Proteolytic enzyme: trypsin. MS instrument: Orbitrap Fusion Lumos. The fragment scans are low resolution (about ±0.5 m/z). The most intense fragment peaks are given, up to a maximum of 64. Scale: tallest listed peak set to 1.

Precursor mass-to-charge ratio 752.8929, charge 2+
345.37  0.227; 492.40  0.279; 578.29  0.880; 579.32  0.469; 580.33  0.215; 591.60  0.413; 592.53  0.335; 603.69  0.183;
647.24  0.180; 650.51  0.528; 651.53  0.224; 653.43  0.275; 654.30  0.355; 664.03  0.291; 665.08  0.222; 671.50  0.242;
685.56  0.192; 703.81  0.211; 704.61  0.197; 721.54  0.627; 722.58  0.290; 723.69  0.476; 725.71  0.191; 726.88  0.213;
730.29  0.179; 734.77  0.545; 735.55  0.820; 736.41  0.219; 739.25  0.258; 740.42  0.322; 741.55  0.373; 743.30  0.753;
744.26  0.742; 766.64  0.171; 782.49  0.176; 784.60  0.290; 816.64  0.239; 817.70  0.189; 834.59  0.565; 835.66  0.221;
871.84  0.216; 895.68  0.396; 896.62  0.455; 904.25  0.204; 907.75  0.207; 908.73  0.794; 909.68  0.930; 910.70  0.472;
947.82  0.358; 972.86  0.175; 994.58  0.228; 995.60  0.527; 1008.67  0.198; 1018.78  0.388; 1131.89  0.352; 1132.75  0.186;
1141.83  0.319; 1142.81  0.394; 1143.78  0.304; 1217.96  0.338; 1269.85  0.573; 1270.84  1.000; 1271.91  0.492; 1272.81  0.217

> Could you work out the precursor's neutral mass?
Take the m/z, subtract 1.00728, multiply what remains by 2, and you get 1503.771 Da.

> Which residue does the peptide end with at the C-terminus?
Lysine (K).

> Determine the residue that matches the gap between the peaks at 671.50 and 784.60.
Difference 113.10, in line with leucine or isoleucine (L/I) (residue mass 113.08).

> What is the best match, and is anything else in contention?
{"WTAQALLASADVMK": "99%"}

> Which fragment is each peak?
492.40 y4
650.51 y6
651.53 y6 M+1
653.43 b6-18
671.50 b6
721.54 y7
722.58 y7 M+1
766.64 b7-18
784.60 b7
816.64 y8-18
834.59 y8
835.66 y8 M+1
947.82 y9
1018.78 y10
1217.96 y12

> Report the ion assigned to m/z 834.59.
mz=834.59; ion=y8; description=the last 8 residues (LASADVMK), charge 1+